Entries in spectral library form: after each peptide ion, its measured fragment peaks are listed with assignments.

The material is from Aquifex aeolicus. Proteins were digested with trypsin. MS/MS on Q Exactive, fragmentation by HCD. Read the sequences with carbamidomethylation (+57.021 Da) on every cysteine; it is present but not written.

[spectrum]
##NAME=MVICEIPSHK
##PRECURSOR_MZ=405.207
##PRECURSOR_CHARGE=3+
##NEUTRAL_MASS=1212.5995
# Peak m/z;rel_int;assignment
156.076;66;
157.133;42;
158.100;188;
159.076;35;
173.128;46;
175.119;202;
183.113;54;
183.150;347;
185.165;144;
197.128;50;
199.071;52;
201.123;311;
203.121;460;a2
211.144;87;
213.159;100;
215.139;51;
216.099;35;
217.137;64;
218.149;80;
219.149;32;
221.128;392;
225.098;86;
225.627;56;y4-H2O^2
229.120;150;
231.116;360;b2
234.632;85;y4^2
243.134;36;
244.165;195;
246.127;42;
249.123;56;
249.159;245;
253.094;40;
257.095;45;
260.199;42;
262.085;41;
262.139;34;
265.117;34;
266.160;139;y2-H2O
274.123;109;
277.156;52;
284.172;201;y2
286.129;57;
289.161;45;
290.082;171;
299.682;88;
304.141;102;int(PSH-H2O)
312.156;72;
319.161;90;
322.151;96;int(PSH)
322.187;65;
327.204;64;
330.113;40;
331.237;51;
340.161;125;
342.202;53;
344.202;104;b3
355.198;108;
363.182;42;
367.167;67;
371.203;135;y3
381.187;37;
391.149;36;
401.202;64;
403.164;205;int(ICE)
413.233;52;
418.231;46;
421.120;44;
429.182;33;
432.235;48;
435.276;41;
435.711;134;y7^2
450.245;159;y4-H2O
452.252;45;
460.274;49;
467.226;198;
468.257;999;y4
471.304;38;
502.235;45;int(VICE)
504.232;85;b4
520.193;54;
525.250;116;b9-H2O^2
531.317;173;
533.296;86;
542.268;41;
559.346;216;
565.274;186;
566.308;113;
580.308;204;
581.328;103;
585.270;36;
598.357;298;
633.275;79;b5
646.379;70;
665.348;41;
692.388;37;
694.376;143;
706.411;51;
710.387;97;y6
855.405;39;
870.414;222;y7
Est. probability: 99%

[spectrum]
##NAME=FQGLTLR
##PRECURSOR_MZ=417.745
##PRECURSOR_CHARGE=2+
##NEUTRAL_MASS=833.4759
# Peak m/z;rel_int;assignment
157.097;85;
157.133;48;
158.092;109;y1-NH3
165.102;364;
169.097;45;
169.133;176;
173.127;70;
175.119;547;y1
183.113;62;
183.148;67;
185.128;82;
185.164;49;
187.107;394;
192.077;52;
197.128;94;
199.108;230;
199.179;76;
200.139;67;
201.123;168;
207.112;52;
209.104;225;
211.143;85;
215.102;97;
215.139;147;
217.134;381;
219.150;58;
227.102;235;
229.116;52;
242.081;50;
243.135;61;
244.129;46;
245.128;168;
246.180;50;
249.125;49;
251.150;90;
254.148;67;
258.145;65;
259.108;97;b2-NH3
260.197;74;
261.155;86;
271.176;96;y2-NH3
276.133;80;b2
285.133;91;
288.203;250;y2
296.135;80;
304.163;49;
307.657;48;
310.176;148;
335.205;110;y6-H2O^2
340.186;68;
345.978;45;
346.974;317;
347.168;58;
360.209;56;
361.668;584;
372.224;45;y3-NH3
378.715;97;
382.185;97;
384.706;57;
389.251;105;y3
391.206;51;
401.286;256;
408.222;132;
411.227;68;
423.260;57;
472.327;71;
476.273;62;
478.211;312;
479.207;46;
494.300;52;
496.252;288;
496.315;76;
502.337;57;y4
512.319;54;
517.793;83;
521.307;50;
523.341;51;
524.315;57;
530.330;375;
543.788;47;
546.270;60;
555.343;52;
559.356;999;y5
559.437;74;
589.358;160;
607.381;89;
620.378;159;
625.275;664;
641.360;147;
642.372;67;
659.376;142;
670.388;332;y6-NH3
687.413;200;y6
704.401;103;
719.408;56;
720.395;86;
722.326;328;
736.423;119;
764.457;45;
768.397;190;
Est. probability: 99%

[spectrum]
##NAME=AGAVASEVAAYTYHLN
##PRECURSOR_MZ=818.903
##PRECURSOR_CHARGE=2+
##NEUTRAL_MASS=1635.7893
# Peak m/z;rel_int;assignment
155.081;125;
170.092;56;
171.113;89;
175.119;50;
197.129;44;
200.103;509;b3
201.087;99;
218.095;100;
228.134;99;y2-H2O
233.094;43;
237.496;50;
241.821;38;
242.114;46;
242.150;94;int(AVA)
243.145;60;
246.090;134;
251.150;146;
254.150;76;
256.130;51;
261.090;87;
271.145;242;
271.175;335;a4
272.144;59;
288.117;43;int(ASE)
297.190;65;
299.171;334;b4
301.127;67;
325.188;108;
330.110;100;
340.160;65;
342.213;165;a5
348.121;79;
358.170;77;
359.173;174;
368.195;55;
369.174;63;
370.208;191;b5
383.204;435;y3
398.167;117;
402.176;60;int(TYH)
410.208;44;
429.179;47;
440.212;49;
469.200;51;
487.233;69;
497.237;127;
515.255;90;
519.253;58;
520.244;67;
536.234;53;
546.267;150;y4
554.305;46;
565.241;47;int(YTYH)
568.271;105;b7-H2O
586.277;132;b7
599.378;340;
647.315;152;y5
649.323;95;
678.320;84;
685.347;70;b8
686.327;57;
707.316;134;
716.327;63;
749.358;66;
756.379;276;
762.402;102;
793.372;62;
809.400;55;
810.378;217;y6
875.472;57;
881.428;216;
882.411;74;
890.507;67;
908.510;999;
919.468;61;
935.423;94;y8-NH3
942.421;72;
952.449;389;y8
1003.541;108;
1022.452;113;
1029.517;49;
1039.483;882;
1051.325;54;
1051.517;253;y9
1093.491;75;
1135.535;79;
1136.558;67;
1152.573;160;
1180.568;176;y10
1192.654;64;
1193.627;66;
1205.578;61;
1267.600;302;y11
1280.617;62;
1310.610;56;
1320.613;59;y12-H2O
1334.456;53;
1338.629;301;y12
1340.630;95;
Est. probability: 99%